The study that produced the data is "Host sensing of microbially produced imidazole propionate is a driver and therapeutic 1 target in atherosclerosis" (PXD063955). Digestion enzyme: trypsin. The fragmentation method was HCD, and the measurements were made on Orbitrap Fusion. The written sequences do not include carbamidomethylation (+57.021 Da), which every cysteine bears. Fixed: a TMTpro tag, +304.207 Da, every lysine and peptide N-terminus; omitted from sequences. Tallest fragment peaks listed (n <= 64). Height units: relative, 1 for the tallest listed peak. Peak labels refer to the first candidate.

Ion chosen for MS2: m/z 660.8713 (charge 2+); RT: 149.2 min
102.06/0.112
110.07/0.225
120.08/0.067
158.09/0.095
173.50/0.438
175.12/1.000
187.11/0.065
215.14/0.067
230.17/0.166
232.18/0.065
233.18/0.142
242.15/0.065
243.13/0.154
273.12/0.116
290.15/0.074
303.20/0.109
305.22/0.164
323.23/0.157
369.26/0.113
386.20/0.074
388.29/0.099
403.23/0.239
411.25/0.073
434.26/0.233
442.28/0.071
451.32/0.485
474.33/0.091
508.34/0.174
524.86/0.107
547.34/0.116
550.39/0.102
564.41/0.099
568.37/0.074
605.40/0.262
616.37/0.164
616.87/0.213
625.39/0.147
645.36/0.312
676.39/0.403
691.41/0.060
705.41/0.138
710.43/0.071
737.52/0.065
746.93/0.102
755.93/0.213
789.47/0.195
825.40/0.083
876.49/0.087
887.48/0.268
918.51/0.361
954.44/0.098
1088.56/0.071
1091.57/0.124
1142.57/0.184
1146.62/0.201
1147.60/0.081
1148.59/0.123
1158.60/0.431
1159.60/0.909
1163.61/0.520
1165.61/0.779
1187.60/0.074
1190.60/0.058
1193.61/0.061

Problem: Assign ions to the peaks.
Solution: y1+ +R 175.12, y2+ +D 290.15, y3+ +L 403.23, y5+ +LE 645.36, y7+ +LE 887.48, b1+ +E 434.26, b2+ +L 547.34, b3+ +E 676.39, b4+ +L 789.47, b5+ +E 918.51, b7+ +LD 1146.62, y1-NH3+ 158.09, y2-NH3+ 273.12, y3-NH3+ 386.20, E immonium 102.06, intact tag 305.22

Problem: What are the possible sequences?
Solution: ELELELDR [0.99]

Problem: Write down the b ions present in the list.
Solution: b1, b2, b3, b4, b5 and b7.

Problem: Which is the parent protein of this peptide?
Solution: Protein HEXIM1 (Hexim1, Q8R409), residues 321 to 328.

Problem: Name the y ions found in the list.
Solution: y1, y2, y3, y5 and y7.

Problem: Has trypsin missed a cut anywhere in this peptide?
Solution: Count: 0.